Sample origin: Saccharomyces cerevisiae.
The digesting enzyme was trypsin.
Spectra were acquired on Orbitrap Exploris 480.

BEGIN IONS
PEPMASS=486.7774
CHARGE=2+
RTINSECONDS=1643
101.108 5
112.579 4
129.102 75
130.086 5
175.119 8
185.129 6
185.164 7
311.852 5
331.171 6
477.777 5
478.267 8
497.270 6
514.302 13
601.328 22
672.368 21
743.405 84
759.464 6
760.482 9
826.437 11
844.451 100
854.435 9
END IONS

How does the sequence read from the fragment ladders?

With a charge of 2+, the precursor at m/z 486.7774 amounts to 971.540 Da as a neutral molecule.

Beginning at water plus a proton (19.018), read the y ions from the C-terminus:
y1 175.119: +156.101 = R
y(n) 514.302: +339.183 = unidentified residues
y(n) 601.328: +87.026 = S
y(n) 672.368: +71.040 = A
y(n) 743.405: +71.037 = A
y(n) 844.451: +101.046 = T
From the final y ion to the whole peptide (MH+): 128.10 = K

Combined: KTAAS<339.183>R. These steps give only the mass of each gap.

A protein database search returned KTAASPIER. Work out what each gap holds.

PIE weighs 339.179, for the gap of 339.183.
Total: 971.540 Da calculated, 971.540 Da from the precursor.

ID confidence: very high
Peak annotations:
y1: 175.119
y4: 514.302
y5: 601.328
y6: 672.368
y7: 743.405
y8: 844.451
y4-NH3: 497.270
y8-H2O: 826.437
a1: 101.108
precursor-H2O++: 477.777
precursor-NH3++: 478.267